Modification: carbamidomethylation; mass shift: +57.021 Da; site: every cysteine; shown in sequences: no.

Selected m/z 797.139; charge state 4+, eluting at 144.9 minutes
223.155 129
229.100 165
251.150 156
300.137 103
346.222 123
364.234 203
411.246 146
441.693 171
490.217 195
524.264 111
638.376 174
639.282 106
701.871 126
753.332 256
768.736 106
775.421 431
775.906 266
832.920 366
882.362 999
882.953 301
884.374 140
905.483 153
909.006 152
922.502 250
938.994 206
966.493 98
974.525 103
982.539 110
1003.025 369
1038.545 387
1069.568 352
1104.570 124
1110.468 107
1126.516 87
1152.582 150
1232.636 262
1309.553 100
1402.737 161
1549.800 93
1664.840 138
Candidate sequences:
1. HIICDNEPMAGALVDFGLYFFHNLHVR [0.99]
Elemental formula: C146H213N39O38S2
Matched intensity: 72%
Cleavages seen: 20 of 26
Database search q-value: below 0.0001
Protein: Malate synthase (NEMVEDRAFT_v1g160432, A7RM90)
Residues: 171-197
Observed mass: 3184.527 Da
Ions assigned: 223.155 a2 | 229.100 internal PM | 251.150 b2 | 300.137 internal PMA | 346.222 b3-H2O | 364.234 b3 | 411.246 y3 | 441.693 b7++ | 490.217 b8++ | 524.264 b4 | 638.376 y5 | 639.282 b5 | 701.871 y11++ | 753.332 b6 | 768.736 y20+++ | 775.421 y6 | 832.920 y13++ | 905.483 y7-NH3 | 922.502 y7 | 938.994 y15++ | 974.525 y16++ | 1003.025 y17++ | 1038.545 y18++ | 1069.568 y8 | 1110.468 b9 | 1152.582 y20++ | 1232.636 y9 | 1309.553 b12 | 1402.737 y11 | 1549.800 y12 | 1664.840 y13

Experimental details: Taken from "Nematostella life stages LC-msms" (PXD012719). The biological material was derived from Nematostella vectensis. The digesting enzyme was trypsin. Fragment spectra were generated by HCD and measured on Q Exactive.